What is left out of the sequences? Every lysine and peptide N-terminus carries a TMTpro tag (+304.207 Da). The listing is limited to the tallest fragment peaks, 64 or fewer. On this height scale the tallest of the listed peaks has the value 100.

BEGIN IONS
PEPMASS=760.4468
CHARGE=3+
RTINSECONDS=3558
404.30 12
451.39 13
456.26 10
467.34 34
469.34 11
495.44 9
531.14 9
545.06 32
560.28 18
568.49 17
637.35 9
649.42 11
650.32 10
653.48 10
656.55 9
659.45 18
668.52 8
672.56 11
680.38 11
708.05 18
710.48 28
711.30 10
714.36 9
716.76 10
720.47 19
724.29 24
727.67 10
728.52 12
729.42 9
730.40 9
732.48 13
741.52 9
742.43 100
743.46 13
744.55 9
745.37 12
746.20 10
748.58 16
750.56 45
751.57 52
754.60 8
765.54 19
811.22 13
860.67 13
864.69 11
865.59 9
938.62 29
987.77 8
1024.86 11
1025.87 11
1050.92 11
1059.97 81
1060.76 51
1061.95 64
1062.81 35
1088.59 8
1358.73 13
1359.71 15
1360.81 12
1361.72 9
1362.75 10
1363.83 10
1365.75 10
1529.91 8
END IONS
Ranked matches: {"VTGSPNLATLRDPTTK": "99%"}
Molecular formula: C87[13C]14H173N23[15N]4O31
Monoisotopic mass: 2278.3142 Da
Mass error: +1.9 ppm
Cleavages seen: 8 of 15
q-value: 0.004
Protein: Staphylococcal nuclease domain-containing protein 1 (Tudor-SN, Q9W0S7)
Residues: 852-867
Taxon: Drosophila melanogaster
Stretches of unproven order: T2-S4, P5-N6, L7-R11
Fragment matches:
750.56: y4
938.62: y15++
710.48: y10++
765.54: b12++
708.05: b11++
732.48: y4-H2O
451.39: y1
860.67: b6
728.52: b5-H2O
404.30: b1
649.42: b4
864.69: b14++
653.48: y3
754.60: parent-H2O+++
1529.91: b12

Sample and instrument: Sample organism: Drosophila melanogaster. Conditions of this sample: material: larval brain; extract: streptavidin pull-down of biotinylated proteins. Digestion enzyme: trypsin. Fragmentation: CID; instrument: Orbitrap Fusion Lumos. Fragment masses are of low resolution, good to about 0.5 m/z.